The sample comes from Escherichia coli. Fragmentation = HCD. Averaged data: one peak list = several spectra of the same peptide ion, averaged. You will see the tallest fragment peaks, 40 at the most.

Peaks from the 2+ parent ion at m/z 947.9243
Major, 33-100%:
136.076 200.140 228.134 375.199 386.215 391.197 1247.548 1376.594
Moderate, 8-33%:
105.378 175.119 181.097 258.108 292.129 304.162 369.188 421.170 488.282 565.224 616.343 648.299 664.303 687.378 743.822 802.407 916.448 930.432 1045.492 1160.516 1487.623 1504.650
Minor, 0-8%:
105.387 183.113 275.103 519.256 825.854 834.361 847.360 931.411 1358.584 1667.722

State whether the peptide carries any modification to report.
No, nothing to report.

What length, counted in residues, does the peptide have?
Length: 16 residues.

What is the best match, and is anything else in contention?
{"NLYQESDENDAQIAER": "confident, 99%"}

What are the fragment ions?
175.119: y1
304.162: y2
375.199: y3
488.282: y4
616.343: y5
687.378: y6
802.407: y7
916.448: y8
1045.492: y9
1160.516: y10
1247.548: y11
1376.594: y12
1504.650: y13
1667.722: y14
834.361: y14²⁺
228.134: b2
391.197: b3
519.256: b4
648.299: b5
1358.584: y12-H2O
1487.623: y13-NH3
743.822: y13-H2O²⁺
825.854: y14-NH3²⁺
200.140: a2
258.108: int. QE
292.129: int. YQ
421.170: int. YQE
136.076: immonium Y

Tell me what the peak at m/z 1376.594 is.
mz=1376.594; ion=y12; description=the last 12 residues (ESDENDAQIAER), charge 1+